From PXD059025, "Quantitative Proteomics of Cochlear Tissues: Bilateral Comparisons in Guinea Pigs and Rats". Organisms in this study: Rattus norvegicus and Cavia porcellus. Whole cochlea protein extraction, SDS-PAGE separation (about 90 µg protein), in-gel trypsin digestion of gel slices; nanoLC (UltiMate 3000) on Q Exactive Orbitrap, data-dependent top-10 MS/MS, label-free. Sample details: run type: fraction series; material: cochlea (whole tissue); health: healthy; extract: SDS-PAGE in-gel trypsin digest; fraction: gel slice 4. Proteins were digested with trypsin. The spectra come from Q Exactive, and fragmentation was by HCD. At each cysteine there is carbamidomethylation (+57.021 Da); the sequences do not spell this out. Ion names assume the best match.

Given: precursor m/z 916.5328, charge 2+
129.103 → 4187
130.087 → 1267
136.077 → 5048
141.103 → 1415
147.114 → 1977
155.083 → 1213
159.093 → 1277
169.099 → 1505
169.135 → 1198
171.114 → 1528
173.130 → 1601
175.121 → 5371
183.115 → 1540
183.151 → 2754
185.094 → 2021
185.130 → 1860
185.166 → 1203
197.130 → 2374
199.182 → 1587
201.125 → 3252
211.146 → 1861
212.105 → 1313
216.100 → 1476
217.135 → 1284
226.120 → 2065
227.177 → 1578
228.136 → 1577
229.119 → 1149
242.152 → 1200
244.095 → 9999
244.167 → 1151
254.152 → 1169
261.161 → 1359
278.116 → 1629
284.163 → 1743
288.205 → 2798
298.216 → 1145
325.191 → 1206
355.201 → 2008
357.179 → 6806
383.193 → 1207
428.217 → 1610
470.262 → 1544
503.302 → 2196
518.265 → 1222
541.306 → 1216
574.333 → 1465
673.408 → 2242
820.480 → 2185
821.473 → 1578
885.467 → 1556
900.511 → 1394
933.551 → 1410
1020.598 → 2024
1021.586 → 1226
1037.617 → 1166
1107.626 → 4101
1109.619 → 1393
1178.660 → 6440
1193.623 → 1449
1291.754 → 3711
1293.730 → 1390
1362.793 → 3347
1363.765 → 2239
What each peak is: 175.12 (y1+), 288.21 (y2+), 503.30 (y4+), 574.33 (y5+), 673.41 (y6+), 820.48 (y7+), 933.55 (y8+), 1020.60 (y9+), 1107.63 (y10+), 1178.66 (y11+), 1291.75 (y12+), 1362.79 (y13+), 244.10 (b2+), 357.18 (b3+), 470.26 (b4+), 541.31 (b5+), 216.10 (a2+), 171.11 (int(VA)), 173.13 (int(SL-CO)), 183.12 (int(SL-H2O)), 185.13 (int(LA)), 199.18 (int(LL-CO)), 201.13 (int(SL)), 227.18 (int(LL)), 242.15 (int(QL)), 261.16 (int(LF)), 298.22 (int(LLA))
Best match: DQLLAIASSLFVASQLR [secure]
Molecular formula: C82H138N22O25
Monoisotopic mass: 1831.0203 Da
Mass error: +16.7 ppm
Intensity explained: 54%
Bonds covered: 14 of 16
Protein: Propionyl-CoA carboxylase alpha chain, mitochondrial (Pcca, P14882)
Neutral mass: 1831.051 Da
Order not shown by the fragments: D1-Q2, S14-Q15